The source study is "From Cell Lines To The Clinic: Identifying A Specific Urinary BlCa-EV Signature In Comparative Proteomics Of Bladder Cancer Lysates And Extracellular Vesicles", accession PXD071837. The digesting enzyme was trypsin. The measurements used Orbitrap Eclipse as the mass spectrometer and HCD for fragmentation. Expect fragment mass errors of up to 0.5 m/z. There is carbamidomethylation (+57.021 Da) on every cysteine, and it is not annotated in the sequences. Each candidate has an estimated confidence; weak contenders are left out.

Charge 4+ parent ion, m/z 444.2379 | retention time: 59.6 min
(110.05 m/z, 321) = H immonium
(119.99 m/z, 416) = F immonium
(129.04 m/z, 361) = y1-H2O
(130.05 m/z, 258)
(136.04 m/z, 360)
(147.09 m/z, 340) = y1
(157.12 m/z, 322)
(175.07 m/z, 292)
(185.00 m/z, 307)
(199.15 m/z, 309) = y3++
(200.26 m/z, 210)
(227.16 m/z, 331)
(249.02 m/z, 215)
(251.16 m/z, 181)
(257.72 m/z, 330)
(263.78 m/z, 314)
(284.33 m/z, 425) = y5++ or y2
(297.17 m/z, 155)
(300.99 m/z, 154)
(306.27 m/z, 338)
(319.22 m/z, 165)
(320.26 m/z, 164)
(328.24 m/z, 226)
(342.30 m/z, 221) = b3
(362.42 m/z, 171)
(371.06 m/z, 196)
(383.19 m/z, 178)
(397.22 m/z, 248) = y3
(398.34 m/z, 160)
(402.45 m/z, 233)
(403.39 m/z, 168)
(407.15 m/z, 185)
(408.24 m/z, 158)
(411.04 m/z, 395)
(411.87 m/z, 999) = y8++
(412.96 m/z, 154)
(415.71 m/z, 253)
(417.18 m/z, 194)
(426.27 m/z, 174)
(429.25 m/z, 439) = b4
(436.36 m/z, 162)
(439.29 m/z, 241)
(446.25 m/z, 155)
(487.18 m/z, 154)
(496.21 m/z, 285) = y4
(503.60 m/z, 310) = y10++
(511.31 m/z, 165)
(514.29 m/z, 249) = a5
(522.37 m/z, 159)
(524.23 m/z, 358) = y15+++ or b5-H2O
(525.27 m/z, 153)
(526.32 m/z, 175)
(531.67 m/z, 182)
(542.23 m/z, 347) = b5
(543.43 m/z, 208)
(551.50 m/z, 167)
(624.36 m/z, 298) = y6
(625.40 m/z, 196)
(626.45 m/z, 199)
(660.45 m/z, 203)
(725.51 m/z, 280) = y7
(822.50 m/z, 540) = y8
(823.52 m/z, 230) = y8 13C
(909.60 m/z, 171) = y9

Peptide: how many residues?
17 residues.

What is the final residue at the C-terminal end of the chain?
Residue: lysine (K).

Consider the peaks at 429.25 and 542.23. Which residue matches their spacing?
A residue mass of 113.08, that of leucine or isoleucine (L/I), matches the observed gap of 112.98.

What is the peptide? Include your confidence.
#1 GFHSLPEPSPTGAVIHK | firm, 99%

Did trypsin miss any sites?
No site was missed.

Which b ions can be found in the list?
b3, b4 and b5.

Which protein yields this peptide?
Membrane-bound glycerophospholipid O-acyltransferase 1 (MBOAT1, Q6ZNC8), residues 228 to 244.